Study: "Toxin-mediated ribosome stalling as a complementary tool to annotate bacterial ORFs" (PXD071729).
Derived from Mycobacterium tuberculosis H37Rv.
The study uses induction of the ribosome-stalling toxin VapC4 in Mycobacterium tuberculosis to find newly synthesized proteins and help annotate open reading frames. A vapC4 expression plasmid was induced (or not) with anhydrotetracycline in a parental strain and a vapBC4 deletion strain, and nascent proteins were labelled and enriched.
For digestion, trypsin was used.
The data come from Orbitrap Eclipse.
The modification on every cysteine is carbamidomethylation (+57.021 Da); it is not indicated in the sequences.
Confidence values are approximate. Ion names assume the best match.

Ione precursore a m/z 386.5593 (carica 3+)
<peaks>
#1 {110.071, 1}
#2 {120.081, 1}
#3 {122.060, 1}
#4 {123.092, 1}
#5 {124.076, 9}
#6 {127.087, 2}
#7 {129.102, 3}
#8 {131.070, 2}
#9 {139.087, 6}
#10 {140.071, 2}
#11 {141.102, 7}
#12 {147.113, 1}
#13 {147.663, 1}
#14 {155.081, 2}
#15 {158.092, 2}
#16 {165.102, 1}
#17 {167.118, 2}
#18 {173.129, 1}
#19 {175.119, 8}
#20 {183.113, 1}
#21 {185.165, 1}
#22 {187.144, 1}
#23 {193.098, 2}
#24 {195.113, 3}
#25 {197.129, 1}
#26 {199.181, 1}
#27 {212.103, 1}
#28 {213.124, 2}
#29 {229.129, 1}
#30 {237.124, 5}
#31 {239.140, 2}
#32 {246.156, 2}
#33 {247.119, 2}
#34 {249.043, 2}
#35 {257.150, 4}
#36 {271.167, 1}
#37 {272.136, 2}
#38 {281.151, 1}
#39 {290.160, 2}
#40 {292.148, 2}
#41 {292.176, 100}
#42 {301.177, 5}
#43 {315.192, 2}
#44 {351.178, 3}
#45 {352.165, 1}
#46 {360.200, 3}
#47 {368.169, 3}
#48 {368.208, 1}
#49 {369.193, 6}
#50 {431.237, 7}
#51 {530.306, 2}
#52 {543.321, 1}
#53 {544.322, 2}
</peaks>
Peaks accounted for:
  175.12 y1+ +R
  246.16 y2+ +A
  360.20 y3+ +N
  431.24 y4+ +A
  544.32 y5+ +I
  158.09 y1-NH3+
  229.13 y2-NH3+
  183.11 b2-NH3+
  213.12 b4-NH3++
Best hit: AKIEATIANAR
ID confidence: 90%
Mods: none | Elemental formula: C49H88N16O16 | Calculated monoisotopic mass: 1156.6564 Da | Precursor error: -0.3 ppm | Explained intensity: 13% | Bond coverage: 5 of 10 | Measured neutral mass: 1156.656 Da | Order taken from the database: A1-T6